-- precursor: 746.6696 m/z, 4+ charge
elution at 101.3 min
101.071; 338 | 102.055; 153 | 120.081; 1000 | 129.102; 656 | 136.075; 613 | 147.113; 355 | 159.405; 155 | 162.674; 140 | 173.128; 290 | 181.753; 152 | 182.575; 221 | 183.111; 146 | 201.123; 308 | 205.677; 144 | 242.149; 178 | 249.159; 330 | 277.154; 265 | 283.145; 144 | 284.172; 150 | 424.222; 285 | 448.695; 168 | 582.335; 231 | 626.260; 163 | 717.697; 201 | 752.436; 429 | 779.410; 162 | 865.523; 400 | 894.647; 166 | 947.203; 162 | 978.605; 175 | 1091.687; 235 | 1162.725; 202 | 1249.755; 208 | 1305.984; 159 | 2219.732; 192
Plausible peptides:
* LYFLNQLGDLSLSAAQSALLLGIGLQHK (fairly confident)
Modifications: none | Monoisotopic mass: 2982.6542 Da | Intensity explained: 75% | Backbone bonds with an ion: 12 of 27 | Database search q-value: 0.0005 | Protein: RNA cytidine acetyltransferase (Nat10, Q8K224) | Protein's organism: Mus musculus | Precursor neutral mass: 2982.649 Da | Order taken from the database: L1-Y2, L4-Q6, L7-Q16, G22-I23, G24-Q26
Assignments: y1 (147.11), y2 (284.17), y5 (582.34), y7 (752.44), y8 (865.52), y9 (978.61), y10 (1091.69), y11 (1162.73), y12 (1249.76), b2 (277.15), b3 (424.22), b6 (779.41), y1-H2O (129.10), a2 (249.16), int(LS-CO) (173.13), int(LS-H2O) (183.11), int(LS) (201.12), int(QL) (242.15), imm. Q (101.07), imm. F (120.08), imm. Y (136.08)

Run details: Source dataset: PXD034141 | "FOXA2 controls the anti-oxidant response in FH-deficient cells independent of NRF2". Organism: Mus musculus. Recorded for this sample: strain: Fh1fl/fl cell line; material: cells; genotype: wild type (Fh1 floxed); time: 48 hours culture; extract: RIME immunoprecipitation, on-bead tryptic digest. Peptides were generated by digestion with trypsin. Mass spectrometer Q Exactive HF, fragmentation HCD.